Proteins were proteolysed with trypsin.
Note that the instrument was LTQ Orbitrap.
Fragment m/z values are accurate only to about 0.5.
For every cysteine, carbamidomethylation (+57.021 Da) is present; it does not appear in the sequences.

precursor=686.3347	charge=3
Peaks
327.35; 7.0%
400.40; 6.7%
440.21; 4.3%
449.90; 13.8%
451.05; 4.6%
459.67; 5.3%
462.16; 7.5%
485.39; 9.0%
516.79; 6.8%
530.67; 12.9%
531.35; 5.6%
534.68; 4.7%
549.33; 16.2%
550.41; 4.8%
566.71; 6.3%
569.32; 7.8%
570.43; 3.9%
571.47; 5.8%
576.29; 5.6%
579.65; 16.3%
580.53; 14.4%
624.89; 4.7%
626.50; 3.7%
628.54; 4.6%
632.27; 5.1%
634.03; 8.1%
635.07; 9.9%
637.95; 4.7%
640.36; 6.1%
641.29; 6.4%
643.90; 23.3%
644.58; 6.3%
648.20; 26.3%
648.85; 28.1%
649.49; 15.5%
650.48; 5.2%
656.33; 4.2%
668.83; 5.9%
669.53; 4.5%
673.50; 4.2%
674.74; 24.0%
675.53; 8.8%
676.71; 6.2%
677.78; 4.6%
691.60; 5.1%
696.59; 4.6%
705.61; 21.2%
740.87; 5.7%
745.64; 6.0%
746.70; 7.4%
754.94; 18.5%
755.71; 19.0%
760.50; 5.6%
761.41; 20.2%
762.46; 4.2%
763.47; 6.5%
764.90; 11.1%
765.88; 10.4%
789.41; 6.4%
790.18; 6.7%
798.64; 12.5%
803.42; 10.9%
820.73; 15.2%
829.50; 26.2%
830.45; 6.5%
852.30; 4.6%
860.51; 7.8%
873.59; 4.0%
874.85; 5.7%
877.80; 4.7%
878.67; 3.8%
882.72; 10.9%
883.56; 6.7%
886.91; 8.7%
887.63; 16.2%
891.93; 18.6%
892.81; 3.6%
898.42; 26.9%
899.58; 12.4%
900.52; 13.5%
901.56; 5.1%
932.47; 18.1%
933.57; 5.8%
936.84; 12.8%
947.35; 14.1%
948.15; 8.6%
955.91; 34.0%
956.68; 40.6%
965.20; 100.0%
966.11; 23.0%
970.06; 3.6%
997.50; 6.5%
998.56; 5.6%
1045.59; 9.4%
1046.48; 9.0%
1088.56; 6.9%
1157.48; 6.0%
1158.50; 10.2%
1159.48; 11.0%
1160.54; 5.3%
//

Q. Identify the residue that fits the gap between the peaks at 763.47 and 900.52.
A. Gap: 137.05 | Match: histidine (H) | Residue mass: 137.06

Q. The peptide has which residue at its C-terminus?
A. Lysine (K).

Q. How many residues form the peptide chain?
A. 17 residues.

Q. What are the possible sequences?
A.
* KGVDEFSHCVHLVSWEK [near certain]

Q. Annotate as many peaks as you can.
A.
| m/z | ion |
|---|---|
| 449.90 | y7(2+) |
| 462.16 | y3 |
| 530.67 | b9(2+) |
| 549.33 | y4 |
| 550.41 | y4 M+1 |
| 579.65 | y9(2+) |
| 643.90 | y16(3+) |
| 648.20 | y5 or y10(2+) |
| 648.85 | b11(2+) |
| 705.61 | b12(2+) |
| 754.94 | b13(2+) |
| 761.41 | y6 |
| 762.46 | y6 M+1 |
| 763.47 | b7 |
| 764.90 | y12(2+) |
| 798.64 | b14(2+) |
| 829.50 | y13(2+) |
| 886.91 | y14(2+) |
| 898.42 | y7 |
| 899.58 | y7 M+1 |
| 900.52 | b8 |
| 901.56 | b8 M+1 |
| 936.84 | y15(2+) |
| 955.91 | b16(2+) |
| 965.20 | y16(2+) |
| 997.50 | y8 |
| 1157.48 | y9 |
| 1159.48 | b10 |
| 1160.54 | b10 M+1 |